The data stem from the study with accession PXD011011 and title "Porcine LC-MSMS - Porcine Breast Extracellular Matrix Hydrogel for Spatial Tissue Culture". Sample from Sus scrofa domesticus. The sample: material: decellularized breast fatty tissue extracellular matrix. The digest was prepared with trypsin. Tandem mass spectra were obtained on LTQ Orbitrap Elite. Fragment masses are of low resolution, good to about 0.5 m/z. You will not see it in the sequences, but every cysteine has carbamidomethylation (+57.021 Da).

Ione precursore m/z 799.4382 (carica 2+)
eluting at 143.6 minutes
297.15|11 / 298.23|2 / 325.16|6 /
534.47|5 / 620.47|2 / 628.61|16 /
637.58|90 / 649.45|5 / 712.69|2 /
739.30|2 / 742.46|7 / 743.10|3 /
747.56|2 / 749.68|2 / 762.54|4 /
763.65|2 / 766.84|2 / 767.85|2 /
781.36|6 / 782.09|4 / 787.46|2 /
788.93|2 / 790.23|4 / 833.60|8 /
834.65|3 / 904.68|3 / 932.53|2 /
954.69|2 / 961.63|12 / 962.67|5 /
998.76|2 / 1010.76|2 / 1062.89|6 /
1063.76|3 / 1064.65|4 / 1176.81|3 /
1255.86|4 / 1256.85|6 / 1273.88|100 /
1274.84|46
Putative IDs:
* GGPIPNTGAALDFVLR (confidence 99%)
PTMs: none
Monoisotopic mass: 1596.8624 Da
Mass error: -0.3 ppm
Share of listed intensity explained: 88%
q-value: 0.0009
Precursor neutral mass: 1596.862 Da
Residues the ladder does not order: P3-I4, N6-T7, F13-R16
What each peak is:
297.15|11 a4 / 298.23|2 ? / 325.16|6 b4 /
534.47|5 y4 / 620.47|2 b7-17 / 628.61|16 y12-18^2 /
637.58|90 y12^2 or b7 / 649.45|5 y5 / 712.69|2 ? /
739.30|2 ? / 742.46|7 y14^2 / 743.10|3 ? /
747.56|2 b9-18 / 749.68|2 ? / 762.54|4 y6 /
763.65|2 y6 iso1 / 766.84|2 ? / 767.85|2 ? /
781.36|6 ? / 782.09|4 ? / 787.46|2 ? /
788.93|2 ? / 790.23|4 ? / 833.60|8 y7 /
834.65|3 y7 iso1 / 904.68|3 y8 / 932.53|2 ? /
954.69|2 ? / 961.63|12 y9 / 962.67|5 y9 iso1 /
998.76|2 ? / 1010.76|2 ? / 1062.89|6 ? /
1063.76|3 ? / 1064.65|4 b12 / 1176.81|3 y11 /
1255.86|4 y12-18 / 1256.85|6 y12-17 / 1273.88|100 y12 /
1274.84|46 y12 iso1